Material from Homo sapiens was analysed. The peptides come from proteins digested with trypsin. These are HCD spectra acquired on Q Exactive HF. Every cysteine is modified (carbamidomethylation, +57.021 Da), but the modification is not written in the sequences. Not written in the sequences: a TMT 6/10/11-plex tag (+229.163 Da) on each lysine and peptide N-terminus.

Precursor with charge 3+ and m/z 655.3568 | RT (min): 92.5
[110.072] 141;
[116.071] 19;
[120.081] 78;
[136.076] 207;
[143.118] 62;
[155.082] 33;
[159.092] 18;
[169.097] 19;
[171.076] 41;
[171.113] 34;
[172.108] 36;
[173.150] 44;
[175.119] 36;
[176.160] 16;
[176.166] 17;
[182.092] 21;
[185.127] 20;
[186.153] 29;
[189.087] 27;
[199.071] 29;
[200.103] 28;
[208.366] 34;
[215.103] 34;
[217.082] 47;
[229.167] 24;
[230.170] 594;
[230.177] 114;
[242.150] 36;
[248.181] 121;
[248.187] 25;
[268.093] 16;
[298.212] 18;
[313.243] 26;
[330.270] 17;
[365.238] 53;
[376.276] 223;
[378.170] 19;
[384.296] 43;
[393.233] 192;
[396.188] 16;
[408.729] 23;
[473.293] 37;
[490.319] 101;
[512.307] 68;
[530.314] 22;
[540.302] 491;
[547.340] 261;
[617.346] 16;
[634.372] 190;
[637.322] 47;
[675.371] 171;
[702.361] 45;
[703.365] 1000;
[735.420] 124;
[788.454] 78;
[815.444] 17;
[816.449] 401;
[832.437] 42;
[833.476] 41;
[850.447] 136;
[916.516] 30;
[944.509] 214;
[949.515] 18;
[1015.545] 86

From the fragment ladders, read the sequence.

The precursor at m/z 655.3568, charge 3+, has a neutral mass of 1963.049 Da.

Take water plus a proton (19.018) as the start and read the y series from the C-terminus:
y1 376.276: +357.258 = K(+229.16)
y2 490.319: +114.043 = N
y3 547.340: +57.021 = G
y4 634.372: +87.032 = S
y5 735.420: +101.048 = T
y6 850.447: +115.027 = D
y7 949.515: +99.068 = V
Gap from the last y ion to MH+: 1014.54 = unidentified residues

b ions: N-terminus first, starting mass one proton (1.007):
b1 393.233: +392.226 = Y with the terminal +229.16
b2 540.302: +147.069 = F
b3 703.365: +163.063 = Y
b4 816.449: +113.084 = L/I
b5 944.509: +128.060 = Q
b6 1015.545: +71.036 = A

YFYIQAVDTSGNK is the matched peptide, and its calculated mass is 1963.046 Da. Caveat: nothing in these steps tells L from I.

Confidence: high, 99%
Ions assigned: 120.08 (Imm-F), 136.08 (Imm-Y), 143.12 (int. AV-CO), 171.08 (int. TS-H2O), 171.11 (int. AV), 172.11 (int. QA-CO), 189.09 (int. TS), 199.07 (int. DT-H2O), 200.10 (int. QA), 215.10 (int. VD), 217.08 (int. DT), 230.17 (whole tag), 242.15 (int. IQ), 365.24 (a1), 376.28 (y1), 393.23 (b1), 473.29 (y2-NH3), 490.32 (y2), 512.31 (a2), 530.31 (y3-NH3), 540.30 (b2), 547.34 (y3), 617.35 (y4-NH3), 634.37 (y4), 675.37 (a3), 703.37 (b3), 735.42 (y5), 788.45 (a4), 816.45 (b4), 832.44 (y6-H2O), 850.45 (y6), 916.52 (a5), 944.51 (b5), 949.52 (y7), 1015.55 (b6)